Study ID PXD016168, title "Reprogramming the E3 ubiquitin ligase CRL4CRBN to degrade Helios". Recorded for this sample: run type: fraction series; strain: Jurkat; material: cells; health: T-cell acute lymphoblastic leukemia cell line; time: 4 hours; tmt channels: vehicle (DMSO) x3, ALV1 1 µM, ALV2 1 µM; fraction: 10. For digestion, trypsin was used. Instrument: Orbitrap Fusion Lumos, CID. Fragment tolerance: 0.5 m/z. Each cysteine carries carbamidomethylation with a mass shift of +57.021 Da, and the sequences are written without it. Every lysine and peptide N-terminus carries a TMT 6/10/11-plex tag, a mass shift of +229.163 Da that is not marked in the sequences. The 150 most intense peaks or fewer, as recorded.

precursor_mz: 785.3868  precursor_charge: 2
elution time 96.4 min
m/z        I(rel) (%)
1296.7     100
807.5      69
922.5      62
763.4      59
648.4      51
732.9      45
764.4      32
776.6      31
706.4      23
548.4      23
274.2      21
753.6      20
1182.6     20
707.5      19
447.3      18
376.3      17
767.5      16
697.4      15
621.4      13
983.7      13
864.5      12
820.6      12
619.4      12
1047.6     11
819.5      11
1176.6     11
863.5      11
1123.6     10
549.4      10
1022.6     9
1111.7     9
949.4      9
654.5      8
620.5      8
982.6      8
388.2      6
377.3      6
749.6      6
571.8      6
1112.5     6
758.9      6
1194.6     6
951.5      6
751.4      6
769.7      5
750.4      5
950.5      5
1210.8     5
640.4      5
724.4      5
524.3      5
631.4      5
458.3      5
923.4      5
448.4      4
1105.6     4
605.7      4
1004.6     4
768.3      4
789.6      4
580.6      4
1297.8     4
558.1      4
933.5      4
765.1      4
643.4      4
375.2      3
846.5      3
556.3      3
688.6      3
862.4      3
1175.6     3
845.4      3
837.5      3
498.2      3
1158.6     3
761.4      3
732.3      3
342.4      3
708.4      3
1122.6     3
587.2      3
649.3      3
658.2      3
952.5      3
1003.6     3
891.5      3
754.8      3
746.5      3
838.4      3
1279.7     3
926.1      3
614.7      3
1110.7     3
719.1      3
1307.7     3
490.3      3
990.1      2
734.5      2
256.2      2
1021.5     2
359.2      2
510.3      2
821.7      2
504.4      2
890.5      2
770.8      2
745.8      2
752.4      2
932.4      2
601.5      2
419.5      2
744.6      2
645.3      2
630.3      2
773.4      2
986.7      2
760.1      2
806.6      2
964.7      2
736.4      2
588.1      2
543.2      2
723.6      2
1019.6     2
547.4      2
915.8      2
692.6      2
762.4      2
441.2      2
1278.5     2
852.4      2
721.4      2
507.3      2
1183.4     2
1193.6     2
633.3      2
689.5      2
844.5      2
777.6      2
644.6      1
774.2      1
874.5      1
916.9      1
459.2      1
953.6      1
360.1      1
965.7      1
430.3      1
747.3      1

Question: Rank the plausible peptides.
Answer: EVYSVDPYNPAS 0.99

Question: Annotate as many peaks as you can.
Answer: 274.2 y3 +PAS | 388.2 y4 +N | 648.4 y6 +PY | 763.4 y7 +D | 862.4 y8 +V | 949.4 y9 +S | 359.2 b1 +E | 458.3 b2 +V | 621.4 b3 +Y | 807.5 b5 +SV | 922.5 b6 +D | 1182.6 b8 +PY | 1296.7 b9 +N | 256.2 y3-H2O | 631.4 y6-NH3 | 845.4 y8-NH3 | 1194.6 y11-NH3 | 1279.7 b9-NH3 | 776.6 parent-H2O 2+ | 459.2 b2 iso1 | 649.3 y6 iso1 | 764.4 y7 iso1 | 923.4 b6 iso1 | 950.5 y9 iso1 | 1297.8 b9 iso1

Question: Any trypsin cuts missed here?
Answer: None were missed.